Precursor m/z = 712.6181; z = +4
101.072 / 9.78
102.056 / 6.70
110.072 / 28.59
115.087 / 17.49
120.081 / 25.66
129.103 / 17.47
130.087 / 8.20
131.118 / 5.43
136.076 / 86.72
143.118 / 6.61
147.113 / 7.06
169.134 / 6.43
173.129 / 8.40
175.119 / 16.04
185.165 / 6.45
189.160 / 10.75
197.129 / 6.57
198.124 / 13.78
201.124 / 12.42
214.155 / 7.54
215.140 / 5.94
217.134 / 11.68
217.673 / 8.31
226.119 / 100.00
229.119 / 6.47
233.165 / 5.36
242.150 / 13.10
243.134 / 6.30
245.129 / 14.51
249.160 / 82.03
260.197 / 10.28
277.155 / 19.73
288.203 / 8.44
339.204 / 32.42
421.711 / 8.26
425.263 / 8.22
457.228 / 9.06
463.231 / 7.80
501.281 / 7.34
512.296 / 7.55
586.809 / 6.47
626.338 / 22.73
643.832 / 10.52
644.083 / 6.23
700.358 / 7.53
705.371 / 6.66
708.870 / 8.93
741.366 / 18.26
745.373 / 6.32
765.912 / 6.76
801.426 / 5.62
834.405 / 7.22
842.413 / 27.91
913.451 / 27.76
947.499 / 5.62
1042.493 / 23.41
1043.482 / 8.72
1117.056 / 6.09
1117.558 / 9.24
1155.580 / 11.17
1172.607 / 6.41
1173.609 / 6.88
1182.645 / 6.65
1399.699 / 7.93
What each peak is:
| m/z | ion |
|---|---|
| 175.12 | y1 +R |
| 288.20 | y2 +L |
| 425.26 | y3 +H |
| 512.30 | y4 +S |
| 626.34 | y5 +N |
| 741.37 | y6 +D |
| 842.41 | y7 +T |
| 421.71 | y7²⁺ |
| 913.45 | y8 +A |
| 457.23 | y8²⁺ |
| 1042.49 | y9 +E |
| 1155.58 | y10 +L |
| 1399.70 | y12 +PF |
| 700.36 | y12²⁺ |
| 1117.06 | y18²⁺ |
| 1173.61 | y19²⁺ +I |
| 277.16 | b2 +IY |
| 249.16 | a2 |
| 198.12 | internal PQ-CO |
| 214.16 | internal QI-CO |
| 215.14 | internal LE-CO |
| 217.13 | internal PF-CO |
| 226.12 | internal PQ |
| 242.15 | internal QI |
| 243.13 | internal LE |
| 245.13 | internal PF |
| 339.20 | internal PQI |
| 463.23 | internal IPDH |
| 705.37 | internal PDHLK(gg) |
| 101.07 | imm(Q) |
| 102.06 | imm(E) |
| 110.07 | imm(H) |
| 120.08 | imm(F) |
| 136.08 | imm(Y) |
| 1117.56 | y18²⁺ 13C |
Peptide candidates: {"IYPQIPDHLK(gg)EPFLEATDNSHLR": "99%"}
Modified residues: a diglycine remnant of ubiquitin on K10; Molecular formula: C128H195N35O39; Calculated monoisotopic mass: 2846.4351 Da; Mass error: +2.9 ppm; Explained intensity: 75%; Bonds covered: 14 of 22; From protein: Squalene monooxygenase (SQLE, Q14534); Neutral mass: 2846.443 Da; Order taken from the database: I1-Y2, P3-Q4, P6-E11, P12-F13

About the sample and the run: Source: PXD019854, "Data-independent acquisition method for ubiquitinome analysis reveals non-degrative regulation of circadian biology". This one is from Homo sapiens. Conditions of this sample: strain: U2OS; material: cells; treatment: MG132 (proteasome inhibitor); dose: 10 µM; time: 4 h; medium: DMEM with 10% fetal bovine serum; extract: diGly (K-ε-GG) antibody enrichment; fraction: pool P1. For digestion, trypsin was used. Peptides were fragmented with HCD and the spectra were recorded on Q Exactive.